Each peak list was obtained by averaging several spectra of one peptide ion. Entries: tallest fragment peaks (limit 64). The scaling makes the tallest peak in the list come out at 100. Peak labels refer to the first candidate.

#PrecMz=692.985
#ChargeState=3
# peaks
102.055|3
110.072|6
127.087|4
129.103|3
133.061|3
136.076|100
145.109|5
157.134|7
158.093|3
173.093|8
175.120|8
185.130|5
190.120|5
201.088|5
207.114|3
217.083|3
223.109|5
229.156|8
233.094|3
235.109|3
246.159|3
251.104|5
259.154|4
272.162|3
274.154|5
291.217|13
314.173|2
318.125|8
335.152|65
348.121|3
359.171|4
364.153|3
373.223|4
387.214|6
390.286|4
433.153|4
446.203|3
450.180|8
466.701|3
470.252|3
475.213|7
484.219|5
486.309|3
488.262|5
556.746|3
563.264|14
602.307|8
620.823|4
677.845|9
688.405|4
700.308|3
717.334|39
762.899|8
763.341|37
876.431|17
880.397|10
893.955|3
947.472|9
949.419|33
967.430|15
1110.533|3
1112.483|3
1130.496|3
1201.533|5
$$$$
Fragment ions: immonium Y = 136.076 | y(2) = 335.152 | b(5) = 717.334 | y(6) = 763.341 | b(7)-H2O = 949.419 | y(7) = 876.431 | b(7) = 967.430 | y(4) = 563.264 | b(6) = 880.397 | y(8) = 947.472 | internal AE-CO = 173.093 | b(4) = 602.307 | y(3) = 450.180 | y(2)-NH3 = 318.125 | y(1) = 175.120 | internal AI-CO = 157.134 | b(2) = 387.214 | internal AI = 185.130 | internal AE = 201.088 | b(9) = 1201.533 | b(3) = 488.262 | internal YS = 251.104 | internal YS-CO = 223.109 | cleaved tag = 145.109 | y(3)-NH3 = 433.153 | b(1) = 259.154 | b(8)-H2O = 1112.483 | y(3)-NH3²⁺ = 217.083 | immonium E = 102.055 | b(8) = 1130.496 | internal YS-H2O = 233.094 | internal YA = 235.109 | y(9) = 1110.533 | internal YA-CO = 207.114 | b(5)-NH3 = 700.308 | y(1)-NH3 = 158.093 | b(3)-H2O = 470.252 | internal IAE = 314.173
Assignment: [iTRAQ4plex]-NQTNDYSYAIAELDC[Carbamidomethyl]R
Estimated confidence: very strong
Calculated monoisotopic mass: 2075.9340 Da
Matched intensity: 79%
Bonds covered: 14 of 15
Order not fixed by the main ion series: A11-E12

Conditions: This one is from Plasmodium falciparum. Fragmentation type: HCD.